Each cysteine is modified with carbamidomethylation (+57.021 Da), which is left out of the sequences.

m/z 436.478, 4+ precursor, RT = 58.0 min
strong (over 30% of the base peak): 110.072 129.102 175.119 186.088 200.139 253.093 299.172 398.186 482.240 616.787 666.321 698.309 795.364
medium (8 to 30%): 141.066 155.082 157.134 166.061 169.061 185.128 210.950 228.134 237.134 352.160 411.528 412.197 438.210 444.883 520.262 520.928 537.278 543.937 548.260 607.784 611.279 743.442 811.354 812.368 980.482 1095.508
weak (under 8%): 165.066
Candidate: IANIVHDGKPSEGSYR
Assignment confidence: confident
Modified residues: none
Chemical formula: C75H119N23O25
Calculated mass: 1741.8747 Da
Bond coverage: 12 of 15
From protein: Ubiquitin carboxyl-terminal hydrolase 39 (USP39, Q53GS9)
Residues: 500-515
Peak identities:
ion	m/z
immonium H	110.072
a2	157.134
y1	175.119
b2	185.128
internal AN	186.088
internal NI-CO	200.139
internal NI	228.134
internal VH	237.134
internal HD	253.093
b3	299.172
internal VHD	352.160
y7++	398.186
y11+++	411.528
internal HDGK	438.210
y4	482.240
y14+++	520.262
y15+++	543.937
y10++	548.260
y11-H2O++	607.784
y5	611.279
y11++	616.787
y12++	666.321
y6	698.309
y7	795.364
y9	980.482
y10	1095.508

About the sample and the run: Sample origin: Homo sapiens. The fragments were produced by HCD.